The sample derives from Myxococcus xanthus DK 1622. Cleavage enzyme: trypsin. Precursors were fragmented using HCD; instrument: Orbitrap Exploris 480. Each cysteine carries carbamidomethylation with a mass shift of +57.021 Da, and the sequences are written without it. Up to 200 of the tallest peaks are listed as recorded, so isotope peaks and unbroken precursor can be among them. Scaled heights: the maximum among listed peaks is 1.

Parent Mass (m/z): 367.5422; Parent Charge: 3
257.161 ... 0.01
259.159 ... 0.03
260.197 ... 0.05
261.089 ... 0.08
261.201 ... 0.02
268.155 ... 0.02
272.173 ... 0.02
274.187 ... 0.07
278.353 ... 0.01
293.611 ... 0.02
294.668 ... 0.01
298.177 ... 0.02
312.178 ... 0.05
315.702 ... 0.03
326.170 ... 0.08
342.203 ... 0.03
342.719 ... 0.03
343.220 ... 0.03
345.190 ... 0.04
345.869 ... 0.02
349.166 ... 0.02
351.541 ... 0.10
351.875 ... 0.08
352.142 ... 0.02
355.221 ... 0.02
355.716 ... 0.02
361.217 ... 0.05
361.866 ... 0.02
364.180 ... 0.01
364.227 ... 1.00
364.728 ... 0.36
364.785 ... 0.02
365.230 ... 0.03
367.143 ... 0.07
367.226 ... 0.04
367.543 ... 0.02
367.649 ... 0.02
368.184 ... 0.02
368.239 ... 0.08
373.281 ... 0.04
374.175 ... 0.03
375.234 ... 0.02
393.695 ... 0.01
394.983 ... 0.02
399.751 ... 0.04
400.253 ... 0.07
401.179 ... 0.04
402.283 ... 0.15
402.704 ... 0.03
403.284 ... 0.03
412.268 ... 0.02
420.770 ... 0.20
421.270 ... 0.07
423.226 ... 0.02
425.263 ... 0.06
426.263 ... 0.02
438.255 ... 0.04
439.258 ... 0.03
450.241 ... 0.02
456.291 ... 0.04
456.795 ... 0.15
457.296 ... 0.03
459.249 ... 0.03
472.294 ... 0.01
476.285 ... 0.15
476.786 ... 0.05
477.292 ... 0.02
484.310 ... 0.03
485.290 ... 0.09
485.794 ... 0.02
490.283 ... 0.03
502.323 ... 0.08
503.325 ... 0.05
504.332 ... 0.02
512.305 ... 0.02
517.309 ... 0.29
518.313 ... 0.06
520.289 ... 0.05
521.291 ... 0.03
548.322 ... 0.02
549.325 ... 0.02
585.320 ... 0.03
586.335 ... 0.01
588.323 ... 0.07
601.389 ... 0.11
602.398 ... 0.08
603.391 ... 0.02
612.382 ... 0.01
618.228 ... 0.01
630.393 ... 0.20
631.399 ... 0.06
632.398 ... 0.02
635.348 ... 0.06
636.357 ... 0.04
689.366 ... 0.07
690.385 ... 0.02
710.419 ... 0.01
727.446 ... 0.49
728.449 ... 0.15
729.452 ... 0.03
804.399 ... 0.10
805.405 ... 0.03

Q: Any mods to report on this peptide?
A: No, nothing to report.

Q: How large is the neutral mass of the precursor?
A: 1099.605 Da, found by subtracting 1.00728 from the m/z and multiplying the difference by 3.

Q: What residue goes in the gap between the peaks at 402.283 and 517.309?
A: The step is 115.026; aspartate (D) has residue mass 115.027 and matches it.

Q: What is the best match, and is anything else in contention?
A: MELPLDKVR
Assignment confidence: confident

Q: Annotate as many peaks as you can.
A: 364.227: y6^2+ | 727.446: y6 | 364.728: y6^2+ iso1 | 517.309: y4 | 630.393: y5 | 420.770: y7^2+ | 402.283: y3 | 728.449: y6 iso1 | 476.285: y8-H2O^2+ | 485.290: y8^2+ | 326.170: int PLD | 261.089: b2 | 274.187: y2 | 421.270: y7^2+ iso1 | 518.313: y4 iso1 | 631.399: y5 iso1 | 476.786: y8-H2O^2+ iso1 | 315.702: y5^2+ | 374.175: b3 | 259.159: y4^2+ | 403.284: y3 iso1 | 439.258: int LPLD | 365.230: y6^2+ iso2 | 729.452: y6 iso2 | 355.221: y6-H2O^2+ | 367.543: parent^3+ | 355.716: y6-NH3^2+ | 632.398: y5 iso2 | 361.866: parent-NH3^3+ | 477.292: y8-H2O^2+ iso2 | 485.794: y8^2+ iso1 | 257.161: y2-NH3 | 710.419: y6-NH3 | 612.382: y5-H2O

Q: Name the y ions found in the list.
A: y2, y3, y4, y5, y6, y7 and y8.

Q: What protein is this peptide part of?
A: RNA polymerase sigma factor RpoD (rpoD, P17531), residues 582 to 590; number of other genes with the same peptide: 1.

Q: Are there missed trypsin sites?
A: 1, C-terminal to K7.

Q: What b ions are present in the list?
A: b2 and b3.